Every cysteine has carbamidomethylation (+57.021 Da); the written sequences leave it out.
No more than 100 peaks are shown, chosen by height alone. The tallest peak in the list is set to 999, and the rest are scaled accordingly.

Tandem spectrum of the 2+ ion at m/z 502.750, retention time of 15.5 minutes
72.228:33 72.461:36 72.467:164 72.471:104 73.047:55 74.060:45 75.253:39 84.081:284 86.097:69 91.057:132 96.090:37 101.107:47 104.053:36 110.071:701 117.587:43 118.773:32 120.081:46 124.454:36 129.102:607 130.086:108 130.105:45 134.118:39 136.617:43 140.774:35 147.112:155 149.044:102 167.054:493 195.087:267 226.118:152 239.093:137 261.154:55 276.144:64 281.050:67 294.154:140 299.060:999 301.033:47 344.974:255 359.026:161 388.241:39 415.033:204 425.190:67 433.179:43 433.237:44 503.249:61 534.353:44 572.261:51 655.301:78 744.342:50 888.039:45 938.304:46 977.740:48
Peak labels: 147.112: y1 | 261.154: y2 | 433.237: y4 | 195.087: b2 | 294.154: b3 | 425.190: b4 | 572.261: b5 | 744.342: b7 | 129.102: y1-H2O | 130.086: y1-NH3 | 276.144: b3-H2O | 655.301: b6-H2O | 74.060: imm. T | 84.081: imm. K-NH3 | 101.107: imm. K | 104.053: imm. M | 110.071: imm. H | 120.081: imm. F | 130.105: y1-H2O isotope
ID: HGVMFTANK, secure, 99%
Modified residues: none | Elemental formula: C44H69N13O12S | Cleavages seen: 6 of 8 | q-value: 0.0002 | Protein match: Putative octaheme cytochrome c (NITMOv2_1281, A0A0K2GA08) | Protein's organism: Nitrospira moscoviensis | Measured neutral mass: 1003.485 Da

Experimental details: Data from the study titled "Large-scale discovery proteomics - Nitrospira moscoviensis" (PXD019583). Sampled organism(s): Nitrospira moscoviensis. Experimental condition: run type: fraction series; strain: M-1; genome: NZ_CP011801.1; material: cells; medium: NOB mineral salts medium with nitrite; setting: membrane bioreactor, steady state; extract: soluble protein fraction, high pH reversed-phase fractionated; fraction: high pH fraction 5. For digestion, trypsin was used. Instrument | Q Exactive.